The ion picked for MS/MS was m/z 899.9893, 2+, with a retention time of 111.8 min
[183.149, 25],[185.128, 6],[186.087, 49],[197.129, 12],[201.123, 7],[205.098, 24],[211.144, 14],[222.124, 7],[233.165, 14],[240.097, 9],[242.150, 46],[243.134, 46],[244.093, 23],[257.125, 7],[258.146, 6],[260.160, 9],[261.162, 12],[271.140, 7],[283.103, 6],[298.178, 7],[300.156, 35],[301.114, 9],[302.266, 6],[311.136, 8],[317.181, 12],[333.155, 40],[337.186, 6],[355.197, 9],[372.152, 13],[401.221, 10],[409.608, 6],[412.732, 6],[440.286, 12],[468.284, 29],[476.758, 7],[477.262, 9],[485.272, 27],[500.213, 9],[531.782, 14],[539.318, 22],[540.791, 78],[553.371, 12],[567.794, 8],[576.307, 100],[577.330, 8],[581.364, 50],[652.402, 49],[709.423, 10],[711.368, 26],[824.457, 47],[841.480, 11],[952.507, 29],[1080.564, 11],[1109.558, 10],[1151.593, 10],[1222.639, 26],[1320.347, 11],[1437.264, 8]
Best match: IPISGIAGDQQAALFGQL
Match confidence: 0.99
Molecular formula: C81H131N21O25; Calculated monoisotopic mass: 1797.9625 Da; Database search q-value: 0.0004; Neutral mass: 1797.964 Da; Order not shown by the fragments: I1-P2, I3-G5, D9-Q10, L14-F15, Q17-L18
Assignments: 183.149 [a_2], 211.144 [b_2], 242.150 [y_2-H2O], 243.134 [y_2-NH3], 244.093 [int AGD], 258.146 [int ISG], 260.160 [y_2], 271.140 [int QAA], 298.178 [int PIS], 300.156 [y_3-NH3], 301.114 [int GDQ], 317.181 [y_3], 333.155 [int FGQ], 355.197 [int PISG], 372.152 [int DQQ], 440.286 [a_5], 468.284 [b_5], 539.318 [int PISGIA], 553.371 [a_6], 577.330 [y_5], 581.364 [b_6], 652.402 [b_7], 709.423 [b_8], 952.507 [b_10], 1080.564 [b_11], 1151.593 [b_12], 1222.639 [b_13]

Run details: Peptides were generated by digestion with trypsin. Acquired on Q Exactive with HCD.